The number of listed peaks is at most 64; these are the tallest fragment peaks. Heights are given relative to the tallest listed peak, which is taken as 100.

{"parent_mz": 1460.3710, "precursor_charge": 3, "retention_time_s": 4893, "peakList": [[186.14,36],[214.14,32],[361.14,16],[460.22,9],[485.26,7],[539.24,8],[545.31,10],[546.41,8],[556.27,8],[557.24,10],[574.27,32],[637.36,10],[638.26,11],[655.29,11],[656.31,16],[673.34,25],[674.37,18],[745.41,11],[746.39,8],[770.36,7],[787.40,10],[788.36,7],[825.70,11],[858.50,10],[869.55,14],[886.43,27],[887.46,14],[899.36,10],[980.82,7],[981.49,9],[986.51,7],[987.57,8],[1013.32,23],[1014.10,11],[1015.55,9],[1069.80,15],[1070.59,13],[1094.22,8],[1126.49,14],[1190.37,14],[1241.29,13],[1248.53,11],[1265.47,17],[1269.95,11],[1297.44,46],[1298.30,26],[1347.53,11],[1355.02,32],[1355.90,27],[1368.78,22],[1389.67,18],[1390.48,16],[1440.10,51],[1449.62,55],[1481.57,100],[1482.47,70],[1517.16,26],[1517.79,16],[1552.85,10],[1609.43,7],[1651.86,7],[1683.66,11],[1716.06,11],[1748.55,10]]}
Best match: NVSTGDVNVEM(ox)NAAPGVDLTQLLNNM(ox)RSQYEQLAEQNRK (firm, 99%)
Mods: oxidation on M11 and oxidation on M26
Chemical formula: C180H296N56O67S2
Theoretical neutral mass: 4378.0918 Da
Error: -0.1 ppm
Explained intensity: 51%
Backbone bonds with an ion: 19 of 38
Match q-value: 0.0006
Source protein: Keratin, type I cytoskeletal 10 (KRT10, P13645)
Protein's organism: Homo sapiens
Measured neutral mass: 4378.091 Da
Labelled peaks:
545.31 → y4
674.37 → y5
745.41 → y6
858.50 → y7
986.51 → y8
825.70 → y13(2+)
1069.80 → y17(2+)
1190.37 → y19(2+)
1297.44 → y21(2+)
1355.02 → y22(2+)
1481.57 → y25(2+)
1517.16 → y26(2+)
1609.43 → y28(2+)
214.14 → b2
574.27 → b6
673.34 → b7
787.40 → b8
886.43 → b9
1015.55 → b10
1347.53 → b13
556.27 → b6-H2O
557.24 → b6-NH3
655.29 → b7-H2O
770.36 → b8-NH3
186.14 → a2
987.57 → a10
1248.53 → a12
656.31 → b7-NH3 or y5-H2O
1389.67 → y11-NH3 or y37(3+)
887.46 → b9+i

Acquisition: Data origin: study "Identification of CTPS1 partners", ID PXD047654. Sample organism: Homo sapiens. Recorded for this sample: strain: HEK293T; material: cells; extract: GFP-Trap immunoprecipitate, on-bead tryptic digest. Proteins were proteolysed with trypsin. Mass spectrometer Orbitrap Fusion, fragmentation HCD. Fragment tolerance: 0.5 m/z.